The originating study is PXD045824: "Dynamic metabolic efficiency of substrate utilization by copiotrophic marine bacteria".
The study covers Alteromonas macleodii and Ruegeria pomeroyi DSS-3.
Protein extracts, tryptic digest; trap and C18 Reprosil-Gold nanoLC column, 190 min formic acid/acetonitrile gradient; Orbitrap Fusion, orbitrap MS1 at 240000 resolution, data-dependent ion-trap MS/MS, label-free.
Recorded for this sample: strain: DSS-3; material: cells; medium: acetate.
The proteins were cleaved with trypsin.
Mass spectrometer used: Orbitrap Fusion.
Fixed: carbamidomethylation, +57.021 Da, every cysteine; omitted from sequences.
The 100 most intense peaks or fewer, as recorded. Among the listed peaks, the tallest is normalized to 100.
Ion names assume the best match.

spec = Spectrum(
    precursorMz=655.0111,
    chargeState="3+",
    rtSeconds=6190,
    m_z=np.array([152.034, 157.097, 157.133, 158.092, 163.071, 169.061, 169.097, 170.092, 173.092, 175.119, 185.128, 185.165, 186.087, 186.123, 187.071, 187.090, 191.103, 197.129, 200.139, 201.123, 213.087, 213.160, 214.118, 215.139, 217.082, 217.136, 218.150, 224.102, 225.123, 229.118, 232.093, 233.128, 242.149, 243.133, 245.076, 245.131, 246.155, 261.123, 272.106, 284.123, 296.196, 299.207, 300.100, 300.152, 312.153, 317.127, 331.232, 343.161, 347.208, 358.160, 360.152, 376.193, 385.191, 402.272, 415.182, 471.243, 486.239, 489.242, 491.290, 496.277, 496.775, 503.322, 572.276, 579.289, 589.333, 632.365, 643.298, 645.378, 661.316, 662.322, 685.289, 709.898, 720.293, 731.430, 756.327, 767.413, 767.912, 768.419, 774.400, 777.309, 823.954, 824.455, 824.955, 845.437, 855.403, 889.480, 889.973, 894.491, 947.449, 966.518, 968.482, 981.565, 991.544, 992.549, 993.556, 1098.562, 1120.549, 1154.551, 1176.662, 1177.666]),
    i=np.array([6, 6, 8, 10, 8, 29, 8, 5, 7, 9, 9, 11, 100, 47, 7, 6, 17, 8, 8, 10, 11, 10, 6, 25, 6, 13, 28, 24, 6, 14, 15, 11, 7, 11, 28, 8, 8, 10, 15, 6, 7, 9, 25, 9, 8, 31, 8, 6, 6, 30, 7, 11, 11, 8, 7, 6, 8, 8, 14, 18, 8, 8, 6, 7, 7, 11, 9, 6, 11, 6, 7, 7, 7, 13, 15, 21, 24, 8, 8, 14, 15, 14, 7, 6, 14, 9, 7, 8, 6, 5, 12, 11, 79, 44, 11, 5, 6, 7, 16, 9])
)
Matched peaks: y2 +AK 218.150; y3 +I 331.232; y4 +A 402.272; y5 +T 503.322; y6 +E 632.365; y7 +V 731.430; y8 +Y 894.491; y9 +P 991.544; y9(2+) 496.277; y11 +GK 1176.662; y12(2+) +L 645.378; y13(2+) +E 709.898; y14(2+) +D 767.413; y15(2+) +L 823.954; y16(2+) +M 889.480; b2 +AN 186.087; b3 +M 317.127; y2-18 200.139; y2-17 201.123; b2-17 169.061; b3-17 300.100; a2 158.092; internal LGK 299.207; internal LDE 358.160; internal DELG 415.182; internal LDEL 471.243; internal PYVETA 661.316; b2 13C 187.090; y9(2+) 13C 496.775; internal PYVETA 13C 662.322; y14(2+) 13C 767.912; y14(2+) 13C2 768.419; y15(2+) 13C 824.455; y15(2+) 13C2 824.955; y9 13C 992.549; y9 13C2 993.556; y11 13C 1177.666
Assignment: ANMLDELGKPYVETAIAK (0.99)
Monoisotopic mass: 1962.0132 Da | Cleavages seen: 14 of 17 | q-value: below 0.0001 | Source protein: Oligopeptide ABC transporter, permease protein (SPO0559, Q5LVY5) | Residues whose order the peaks leave open: A1-N2, G8-K9, A17-K18